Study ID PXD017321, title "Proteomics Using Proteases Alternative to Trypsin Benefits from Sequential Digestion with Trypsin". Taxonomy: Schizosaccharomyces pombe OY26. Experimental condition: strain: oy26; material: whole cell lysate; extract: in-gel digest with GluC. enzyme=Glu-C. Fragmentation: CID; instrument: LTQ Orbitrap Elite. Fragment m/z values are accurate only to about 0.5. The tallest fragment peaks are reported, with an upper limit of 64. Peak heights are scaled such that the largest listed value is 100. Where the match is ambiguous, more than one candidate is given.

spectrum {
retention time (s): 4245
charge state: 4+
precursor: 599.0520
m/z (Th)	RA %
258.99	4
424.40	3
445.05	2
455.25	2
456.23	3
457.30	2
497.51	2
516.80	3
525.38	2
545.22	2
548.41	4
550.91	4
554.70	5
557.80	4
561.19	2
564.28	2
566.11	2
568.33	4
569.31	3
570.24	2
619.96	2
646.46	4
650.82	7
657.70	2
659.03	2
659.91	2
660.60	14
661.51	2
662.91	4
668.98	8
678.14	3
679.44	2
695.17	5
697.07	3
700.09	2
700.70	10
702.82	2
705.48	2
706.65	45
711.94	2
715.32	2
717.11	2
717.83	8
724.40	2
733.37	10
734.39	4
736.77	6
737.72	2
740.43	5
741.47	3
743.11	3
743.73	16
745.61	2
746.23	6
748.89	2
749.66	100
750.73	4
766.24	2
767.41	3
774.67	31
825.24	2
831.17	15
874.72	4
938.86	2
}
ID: VDEKPTERYSDIGGLSKQIEE - 0.99
Formula: C102H165N27O39
Calculated mass: 2392.1758 Da
Matched intensity: 61%
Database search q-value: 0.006
From protein: 26S proteasome regulatory subunit 6A (tbp1, O14126)
Taxon: Schizosaccharomyces pombe
Precursor neutral mass: 2392.179 Da
Stretches of unproven order: V1-D11, I12-G14, K17-I19
Identified fragments: 646.46: y5 | 660.60: b11 2+ | 700.70: b19-H2O 3+ or b19-NH3 3+ | 706.65: b19 3+ | 715.32: y6-H2O | 733.37: y6 | 734.39: y6 isotope | 743.73: b20-H2O 3+ or b20-NH3 3+ | 749.66: b20 3+ | 774.67: b14 2+ | 831.17: b15 2+